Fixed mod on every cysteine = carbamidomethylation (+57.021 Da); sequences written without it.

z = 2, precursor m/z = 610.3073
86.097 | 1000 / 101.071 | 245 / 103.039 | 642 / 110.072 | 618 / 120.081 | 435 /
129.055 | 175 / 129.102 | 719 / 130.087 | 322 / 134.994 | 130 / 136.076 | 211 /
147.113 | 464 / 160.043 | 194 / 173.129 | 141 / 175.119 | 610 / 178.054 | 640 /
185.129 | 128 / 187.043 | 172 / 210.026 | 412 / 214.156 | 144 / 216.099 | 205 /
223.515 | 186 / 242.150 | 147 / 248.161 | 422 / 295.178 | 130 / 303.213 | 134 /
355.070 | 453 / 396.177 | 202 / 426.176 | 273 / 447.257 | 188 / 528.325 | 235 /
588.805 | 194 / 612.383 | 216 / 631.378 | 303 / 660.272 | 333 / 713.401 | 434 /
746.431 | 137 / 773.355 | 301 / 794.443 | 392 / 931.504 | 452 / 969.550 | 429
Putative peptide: [Carbamyl]-GSTHYALAQTK
Match probability: 55%
Precursor neutral mass: 1218.600 Da
Peak identities: 147.113 y1, 248.161 y2, 447.257 y4, 631.378 y6, 794.443 y7, 931.504 y8, 426.176 b4, 660.272 b6, 773.355 b7, 129.102 y1-18, 130.087 y1-17, 185.129 internal-AL, 86.097 immonium L/I, 101.071 immonium Q, 110.072 immonium H, 136.076 immonium Y

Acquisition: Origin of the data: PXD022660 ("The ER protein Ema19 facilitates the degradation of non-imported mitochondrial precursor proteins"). Species listed for the study: Chlamydomonas reinhardtii and Saccharomyces cerevisiae. Yeast grown in full glucose medium, glass-bead lysis, GFP-Trap pull-down, on-bead trypsin digest, C18 stage tips; 30 cm C18 column, 90 min gradient, Q Exactive HF, data-dependent top15 HCD. The sample: material: cell lysate; medium: full medium with 2% glucose; extract: GFP-Trap co-immunoprecipitation, on-bead tryptic digest. The proteins underwent trypsin digestion. The instrument used was Q Exactive HF. Fragments with a clear isotope pattern were recalculated as singly charged ions.